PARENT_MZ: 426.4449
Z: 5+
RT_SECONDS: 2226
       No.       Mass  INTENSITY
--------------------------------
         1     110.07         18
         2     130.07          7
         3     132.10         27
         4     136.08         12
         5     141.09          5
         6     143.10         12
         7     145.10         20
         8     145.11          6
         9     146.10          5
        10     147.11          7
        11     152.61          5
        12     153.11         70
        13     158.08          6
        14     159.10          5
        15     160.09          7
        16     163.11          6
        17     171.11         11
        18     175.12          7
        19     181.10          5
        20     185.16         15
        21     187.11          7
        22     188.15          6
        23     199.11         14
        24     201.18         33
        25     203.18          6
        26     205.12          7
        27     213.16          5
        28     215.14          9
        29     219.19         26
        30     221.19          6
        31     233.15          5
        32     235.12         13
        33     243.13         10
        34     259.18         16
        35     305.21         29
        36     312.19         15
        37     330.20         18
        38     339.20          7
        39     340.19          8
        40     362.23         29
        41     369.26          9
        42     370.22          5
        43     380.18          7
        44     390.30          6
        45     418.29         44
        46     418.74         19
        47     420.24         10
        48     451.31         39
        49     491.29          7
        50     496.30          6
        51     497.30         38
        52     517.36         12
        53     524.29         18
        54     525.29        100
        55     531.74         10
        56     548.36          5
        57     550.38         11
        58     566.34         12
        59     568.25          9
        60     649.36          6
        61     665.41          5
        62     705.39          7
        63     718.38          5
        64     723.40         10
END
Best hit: [iTRAQ8plex]-IVLEDHPHFADVK[iTRAQ8plex] (confidence 90%)
Monoisotopic mass: 2127.1938 Da
Cleavages seen: 5 of 12
From protein: Uncharacterized protein (C7M84_009146, A0A3R7M492)
Species: Penaeus vannamei
Observed mass: 2127.188 Da
Matched peaks:
  418.29 b1+
  451.31 y1+
  305.21 cleaved tag
  110.07 Imm-H
  517.36 b2+
  550.38 y2+
  723.40 b10-H2O++
  390.30 a1+
  665.41 y3+

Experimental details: Organism of origin: Penaeus vannamei. The digestion used trypsin. Acquisition instrument: Q Exactive HF.